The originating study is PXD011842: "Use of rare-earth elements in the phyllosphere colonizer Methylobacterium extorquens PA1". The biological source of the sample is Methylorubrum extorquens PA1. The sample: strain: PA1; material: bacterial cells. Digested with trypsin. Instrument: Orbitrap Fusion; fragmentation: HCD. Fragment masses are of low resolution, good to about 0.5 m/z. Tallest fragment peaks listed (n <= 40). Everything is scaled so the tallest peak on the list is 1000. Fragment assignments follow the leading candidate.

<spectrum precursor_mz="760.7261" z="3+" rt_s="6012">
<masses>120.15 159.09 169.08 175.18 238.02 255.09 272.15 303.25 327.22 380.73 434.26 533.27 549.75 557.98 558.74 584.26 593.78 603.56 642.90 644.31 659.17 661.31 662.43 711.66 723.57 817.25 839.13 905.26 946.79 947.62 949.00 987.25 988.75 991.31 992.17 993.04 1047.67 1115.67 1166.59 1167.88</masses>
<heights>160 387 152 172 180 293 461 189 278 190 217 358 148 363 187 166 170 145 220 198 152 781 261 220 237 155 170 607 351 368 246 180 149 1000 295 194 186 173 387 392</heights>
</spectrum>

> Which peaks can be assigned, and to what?
immonium F	120.15
immonium W	159.09
y1	175.18
a2	272.15
y2	303.25
y6^2	380.73
y3	434.26
y4	533.27
y10^2	557.98
b9^2	584.26
y5-NH3	644.31
y5	661.31
y5+i	662.43
b12^2	711.66
y15^2	905.26
y17^2	991.31
y18^2	1047.67
b9	1166.59

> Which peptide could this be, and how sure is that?
1. WLGDIRDYFPASVVQVMQR (99%)

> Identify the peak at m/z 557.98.
The ion y10^2 accounts for m/z 557.98: the last 10 residues (PASVVQVMQR), charge 2+.

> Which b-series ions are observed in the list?
b9 and b12.